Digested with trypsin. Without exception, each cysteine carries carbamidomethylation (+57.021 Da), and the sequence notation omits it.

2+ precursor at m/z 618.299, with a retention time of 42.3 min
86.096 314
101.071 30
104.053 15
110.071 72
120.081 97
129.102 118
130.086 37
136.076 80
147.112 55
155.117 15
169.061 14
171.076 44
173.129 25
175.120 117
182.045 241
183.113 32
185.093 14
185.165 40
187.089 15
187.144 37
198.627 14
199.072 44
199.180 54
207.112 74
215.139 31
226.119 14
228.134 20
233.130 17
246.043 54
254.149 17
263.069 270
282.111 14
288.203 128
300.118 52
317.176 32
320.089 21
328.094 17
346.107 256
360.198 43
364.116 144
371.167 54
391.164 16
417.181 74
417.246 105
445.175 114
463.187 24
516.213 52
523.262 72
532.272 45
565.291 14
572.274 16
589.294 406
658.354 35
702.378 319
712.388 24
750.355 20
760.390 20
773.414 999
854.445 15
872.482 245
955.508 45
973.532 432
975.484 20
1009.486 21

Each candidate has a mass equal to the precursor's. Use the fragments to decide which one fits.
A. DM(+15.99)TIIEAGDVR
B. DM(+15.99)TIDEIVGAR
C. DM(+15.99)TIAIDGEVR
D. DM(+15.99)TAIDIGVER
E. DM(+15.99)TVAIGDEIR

It's E: DM(+15.99)TVAIGDEIR. Matches (b and y ions) = 5 for A, 5 for B, 5 for C, 5 for D and 12 for E.

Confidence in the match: 0.99
Assignments: {"imm. L/I": 86.10, "imm. M": 104.05, "y1": 175.12, "b2-CH4SO": 199.07, "b2": 263.07, "y2": 288.20, "b3-CH4SO": 300.12, "b3-H2O": 346.11, "b3": 364.12, "y3": 417.25, "b4-H2O": 445.18, "b4": 463.19, "b5-H2O": 516.21, "y4": 532.27, "y5": 589.29, "y6": 702.38, "y7": 773.41, "y8": 872.48, "y9": 973.53}